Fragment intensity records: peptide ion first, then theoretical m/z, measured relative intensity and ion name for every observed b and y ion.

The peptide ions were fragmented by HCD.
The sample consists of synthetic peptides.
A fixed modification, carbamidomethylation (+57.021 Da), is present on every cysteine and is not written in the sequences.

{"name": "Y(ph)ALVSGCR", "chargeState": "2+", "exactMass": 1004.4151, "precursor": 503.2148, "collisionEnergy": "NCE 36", "peakList": [[691.3556,34,"y6"],[578.2715,63,"y5"],[479.2031,100,"y4"],[428.1581,9,"b3"],[392.1711,14,"y3"],[335.1496,2,"y2"],[315.0740,52,"b2"],[175.1190,76,"y1"]]}

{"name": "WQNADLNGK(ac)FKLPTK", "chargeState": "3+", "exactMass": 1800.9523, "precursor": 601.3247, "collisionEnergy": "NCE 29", "peakList": [[1302.7416,4,"y11"],[1187.7147,3,"y10"],[1074.6306,14,"y9"],[960.5877,23,"y8"],[903.5662,9,"y7"],[808.4437,25,"y14++"],[744.4145,100,"y13++"],[733.4607,34,"y6"],[687.3930,29,"y12++"],[651.8745,22,"y11++"],[594.3610,35,"y10++"],[586.3923,14,"y5"],[537.8190,16,"y9++"],[480.7975,19,"y8++"],[458.2973,27,"y4"],[452.2867,3,"y7++"],[429.1881,3,"b3"],[367.2340,3,"y6++"],[345.2133,88,"y3"],[315.1452,40,"b2"],[248.1605,5,"y2"],[147.1128,24,"y1"]]}

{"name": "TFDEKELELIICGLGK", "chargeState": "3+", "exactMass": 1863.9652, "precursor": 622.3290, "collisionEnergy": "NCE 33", "peakList": [[1244.6919,6,"y11"],[1218.6252,5,"b10"],[1115.6493,7,"y10"],[1105.5411,23,"b9"],[1002.5652,9,"y9"],[992.4571,28,"b8"],[882.4661,3,"y15++"],[873.5226,17,"y8"],[863.4146,10,"b7"],[808.9318,16,"y14++"],[760.4386,41,"y7"],[750.3304,10,"b6"],[686.8970,5,"y12++"],[647.3545,100,"y6"],[621.2878,5,"b5"],[553.2742,3,"b9++"],[534.2704,65,"y5"],[496.7322,6,"b8++"],[493.1929,5,"b4"],[432.2109,2,"b7++"],[380.7229,3,"y7++"],[374.2398,27,"y4"],[364.1503,6,"b3"],[324.1809,9,"y6++"],[317.2183,7,"y3"],[249.1234,18,"b2"],[204.1343,20,"y2"],[147.1128,5,"y1"]]}

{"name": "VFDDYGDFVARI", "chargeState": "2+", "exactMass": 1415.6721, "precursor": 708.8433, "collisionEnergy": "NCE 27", "peakList": [[1317.6110,8,"y11"],[1170.5426,100,"y10"],[1055.5156,22,"y9"],[940.4887,45,"y8"],[777.4254,81,"y7"],[720.4039,23,"y6"],[697.2828,4,"b6"],[659.3091,16,"y11++"],[640.2613,5,"b5"],[585.7749,8,"y10++"],[477.1980,18,"b4"],[362.1711,13,"b3"],[247.1441,42,"b2"]]}